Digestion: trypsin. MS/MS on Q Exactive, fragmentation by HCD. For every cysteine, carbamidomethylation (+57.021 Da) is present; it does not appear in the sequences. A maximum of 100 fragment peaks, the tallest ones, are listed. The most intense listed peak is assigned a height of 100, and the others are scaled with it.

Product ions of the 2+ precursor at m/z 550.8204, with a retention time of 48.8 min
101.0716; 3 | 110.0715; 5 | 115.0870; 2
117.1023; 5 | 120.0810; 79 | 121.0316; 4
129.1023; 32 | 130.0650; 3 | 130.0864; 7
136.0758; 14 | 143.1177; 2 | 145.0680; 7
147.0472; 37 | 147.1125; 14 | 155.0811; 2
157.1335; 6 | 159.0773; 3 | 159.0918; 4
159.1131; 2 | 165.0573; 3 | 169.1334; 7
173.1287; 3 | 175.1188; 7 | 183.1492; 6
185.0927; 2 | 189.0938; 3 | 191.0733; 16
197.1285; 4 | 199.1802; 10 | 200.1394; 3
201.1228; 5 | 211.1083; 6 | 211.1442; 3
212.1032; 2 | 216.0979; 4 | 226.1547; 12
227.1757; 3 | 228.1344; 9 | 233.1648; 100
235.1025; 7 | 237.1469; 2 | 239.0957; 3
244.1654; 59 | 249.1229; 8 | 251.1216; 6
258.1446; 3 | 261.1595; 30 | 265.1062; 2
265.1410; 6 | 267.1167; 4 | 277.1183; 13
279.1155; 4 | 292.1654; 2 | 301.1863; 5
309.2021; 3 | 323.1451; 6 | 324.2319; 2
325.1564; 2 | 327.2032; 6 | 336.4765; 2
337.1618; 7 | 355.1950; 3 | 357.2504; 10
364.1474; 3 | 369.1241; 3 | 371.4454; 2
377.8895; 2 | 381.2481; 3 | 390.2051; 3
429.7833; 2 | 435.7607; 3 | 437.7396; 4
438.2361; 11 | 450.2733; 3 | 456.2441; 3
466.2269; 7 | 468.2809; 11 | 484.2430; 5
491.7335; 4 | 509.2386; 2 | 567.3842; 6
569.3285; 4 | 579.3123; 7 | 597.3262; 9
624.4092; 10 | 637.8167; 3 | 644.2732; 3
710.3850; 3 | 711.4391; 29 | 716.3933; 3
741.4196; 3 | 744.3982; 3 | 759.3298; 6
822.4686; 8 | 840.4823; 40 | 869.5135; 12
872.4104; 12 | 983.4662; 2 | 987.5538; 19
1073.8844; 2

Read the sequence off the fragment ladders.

The 2+ precursor ion, m/z 550.8204, has neutral mass 1099.626 Da.

The y series is read from the C-terminus and starts from water plus a proton (19.018):
y1 147.1125: +128.0947 = K
y2 244.1654: +97.0529 = P
y3 357.2504: +113.0850 = L/I
y5 567.3842: +210.1338 = a gap (could be L/I + P, in either order)
y6 624.4092: +57.0250 = G
y7 711.4391: +87.0299 = S
y8 840.4823: +129.0432 = E
y9 987.5538: +147.0715 = F
Remaining mass between the last y ion and MH+: 113.08 = L/I

b series, read from the N-terminus, starting from a proton (1.007):
b2 261.1595: +260.1522 = a gap (could be F + L/I, in either order)
b3 390.2051: +129.0456 = E
b 744.3982: +354.1931 = an unread stretch
Last b -> MH+ - H2O (whole peptide): 338.22 = an unread stretch

Reading, N- to C-terminus: LFESG<210.1338>LPK (unresolved stretches are given as masses). Mass does not tell L from I, so L stands for either.

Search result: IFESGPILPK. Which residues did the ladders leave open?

PI accounts for the 210.1338 gap (calc. 210.137).
The whole peptide comes to 1099.628 Da, against 1099.626 measured.

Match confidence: confident, 99%
Assigned peaks: 120.0810: immonium F | 129.1023: y1-H2O | 130.0864: y1-NH3 | 147.1125: y1 | 155.0811: internal GP | 183.1492: internal PI-CO | 199.1802: internal IL-CO | 211.1442: internal PI | 226.1547: y2-H2O | 227.1757: internal IL | 233.1648: a2 | 244.1654: y2 | 249.1229: internal FE-CO | 261.1595: b2 | 277.1183: internal FE | 355.1950: internal SGPI | 357.2504: y3 | 364.1474: internal FES | 381.2481: internal GPIL | 390.2051: b3 | 567.3842: y5 | 624.4092: y6 | 711.4391: y7 | 716.3933: a7 | 744.3982: b7 | 822.4686: y8-H2O | 840.4823: y8 | 987.5538: y9